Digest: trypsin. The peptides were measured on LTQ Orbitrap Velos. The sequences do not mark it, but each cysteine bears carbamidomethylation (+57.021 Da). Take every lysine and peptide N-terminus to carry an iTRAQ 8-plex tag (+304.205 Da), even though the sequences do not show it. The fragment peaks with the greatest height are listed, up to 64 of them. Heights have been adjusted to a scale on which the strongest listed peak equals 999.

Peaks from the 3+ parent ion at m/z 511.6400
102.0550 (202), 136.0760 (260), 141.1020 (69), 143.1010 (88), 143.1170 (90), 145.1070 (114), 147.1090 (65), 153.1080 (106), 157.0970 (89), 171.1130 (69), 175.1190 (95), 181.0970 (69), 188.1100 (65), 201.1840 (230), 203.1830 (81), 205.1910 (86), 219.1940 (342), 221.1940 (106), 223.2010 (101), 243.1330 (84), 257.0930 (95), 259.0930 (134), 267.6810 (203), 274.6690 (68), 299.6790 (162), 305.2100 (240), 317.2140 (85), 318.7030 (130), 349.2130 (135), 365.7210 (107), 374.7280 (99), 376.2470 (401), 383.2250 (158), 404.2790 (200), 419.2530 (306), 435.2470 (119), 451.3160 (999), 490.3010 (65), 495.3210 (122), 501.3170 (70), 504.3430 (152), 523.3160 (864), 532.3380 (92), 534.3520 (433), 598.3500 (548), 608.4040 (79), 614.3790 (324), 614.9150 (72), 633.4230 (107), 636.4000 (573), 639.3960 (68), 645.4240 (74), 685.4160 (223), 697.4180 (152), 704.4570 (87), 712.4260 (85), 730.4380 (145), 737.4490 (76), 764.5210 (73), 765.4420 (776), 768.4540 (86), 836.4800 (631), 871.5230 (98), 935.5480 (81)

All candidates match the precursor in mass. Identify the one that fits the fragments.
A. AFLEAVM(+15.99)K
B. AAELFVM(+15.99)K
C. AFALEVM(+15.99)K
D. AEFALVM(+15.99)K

Candidate A: AFLEAVM(+15.99)K.

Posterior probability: 99%
Assigned peaks:
ion	m/z
imm(E)	102.0550
internal AV-28	143.1170
internal AV	171.1130
internal LE	243.1330
y2-64(2+)	267.6810
y2(2+)	299.6790
whole tag	305.2100
y3-64(2+)	317.2140
y3(2+)	349.2130
b1	376.2470
y1	451.3160
prec-64(3+)	490.3010
a2	495.3210
b2	523.3160
y2-64	534.3520
y2	598.3500
a3	608.4040
y3-64	633.4230
b3	636.4000
y3	697.4180
y4-64	704.4570
a4	737.4490
b4	765.4420
y4	768.4540
b5	836.4800
b6	935.5480